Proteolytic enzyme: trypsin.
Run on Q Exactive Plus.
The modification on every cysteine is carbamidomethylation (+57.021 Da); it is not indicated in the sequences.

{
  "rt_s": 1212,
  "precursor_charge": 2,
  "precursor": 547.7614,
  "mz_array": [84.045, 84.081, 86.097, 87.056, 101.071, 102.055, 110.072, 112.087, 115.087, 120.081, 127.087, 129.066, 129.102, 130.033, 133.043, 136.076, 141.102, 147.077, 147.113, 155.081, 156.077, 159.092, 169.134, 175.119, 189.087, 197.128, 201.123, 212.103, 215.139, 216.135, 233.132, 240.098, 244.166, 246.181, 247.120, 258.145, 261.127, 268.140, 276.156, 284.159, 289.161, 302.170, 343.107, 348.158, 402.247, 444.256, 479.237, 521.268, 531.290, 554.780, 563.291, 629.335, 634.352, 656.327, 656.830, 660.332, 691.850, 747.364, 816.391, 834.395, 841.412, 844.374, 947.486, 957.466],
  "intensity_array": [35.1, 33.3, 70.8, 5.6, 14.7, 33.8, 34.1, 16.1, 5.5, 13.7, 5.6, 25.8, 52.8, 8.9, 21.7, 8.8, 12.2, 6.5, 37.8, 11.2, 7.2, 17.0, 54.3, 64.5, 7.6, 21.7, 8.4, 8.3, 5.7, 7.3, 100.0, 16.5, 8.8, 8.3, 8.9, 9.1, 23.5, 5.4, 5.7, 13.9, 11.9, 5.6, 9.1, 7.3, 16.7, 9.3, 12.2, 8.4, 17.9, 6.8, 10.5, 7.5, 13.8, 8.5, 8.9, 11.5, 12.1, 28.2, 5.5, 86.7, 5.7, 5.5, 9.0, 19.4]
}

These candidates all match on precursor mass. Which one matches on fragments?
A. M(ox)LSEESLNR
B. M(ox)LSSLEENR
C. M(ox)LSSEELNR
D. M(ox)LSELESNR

Candidate C: M(ox)LSSEELNR. Per candidate, the matched b and y ions number 8 for A, 8 for B, 10 for C and 7 for D.

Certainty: 99%
Assignments:
y1: 175.12
y2: 289.16
y3: 402.25
y4: 531.29
y5: 660.33
y6: 747.36
y7: 834.40
y8: 947.49
b2: 261.13
b3: 348.16
y7-H2O: 816.39
b2-CH4SO: 197.13
b3-CH4SO: 284.16
a2: 233.13
E-H2O immonium: 84.05
L/I immonium: 86.10
N immonium: 87.06
E immonium: 102.06
R-NH3 immonium: 112.09